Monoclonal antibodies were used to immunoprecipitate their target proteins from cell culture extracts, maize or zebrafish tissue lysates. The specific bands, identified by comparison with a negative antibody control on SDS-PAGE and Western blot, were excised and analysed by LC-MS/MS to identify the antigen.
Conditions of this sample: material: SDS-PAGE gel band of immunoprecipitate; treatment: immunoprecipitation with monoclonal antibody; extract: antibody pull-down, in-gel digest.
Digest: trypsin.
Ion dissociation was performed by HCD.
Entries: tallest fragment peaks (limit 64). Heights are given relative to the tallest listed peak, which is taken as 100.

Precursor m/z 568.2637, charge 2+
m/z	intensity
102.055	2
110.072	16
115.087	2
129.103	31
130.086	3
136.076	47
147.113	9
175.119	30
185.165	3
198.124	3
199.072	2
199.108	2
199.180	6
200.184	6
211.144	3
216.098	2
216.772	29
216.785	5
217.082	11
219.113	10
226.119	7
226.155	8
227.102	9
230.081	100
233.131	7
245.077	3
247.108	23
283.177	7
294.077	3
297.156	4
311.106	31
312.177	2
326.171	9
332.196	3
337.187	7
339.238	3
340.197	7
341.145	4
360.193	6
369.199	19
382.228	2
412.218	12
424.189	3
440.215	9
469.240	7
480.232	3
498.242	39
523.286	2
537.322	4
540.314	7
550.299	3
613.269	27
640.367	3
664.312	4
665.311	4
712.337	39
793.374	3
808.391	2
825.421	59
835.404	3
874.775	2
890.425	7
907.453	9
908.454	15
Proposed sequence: YM[Oxidation]IVDEGHR
P(correct): 99%
Molecular formula: C48H74N14O16S
Monoisotopic mass: 1134.5128 Da
Error: +0.0 ppm
Explained intensity: 50%
Bonds covered: 7 of 8
Observed mass: 1134.513 Da
Interpreted peaks: immonium E at 102.055 | immonium H at 110.072 | immonium Y at 136.076 | y1 at 175.119 | internal DE-CO at 217.082 | internal DE at 245.077 | b2-CH4SO at 247.108 | b2 at 311.106 | y2 at 312.177 | b3-CH4SO at 360.193 | y3 at 369.199 | b3 at 424.189 | y4-H2O at 480.232 | y4 at 498.242 | y5 at 613.269 | y6 at 712.337 | y7-NH3 at 808.391 | y7 at 825.421 | y8-CH4SO at 908.454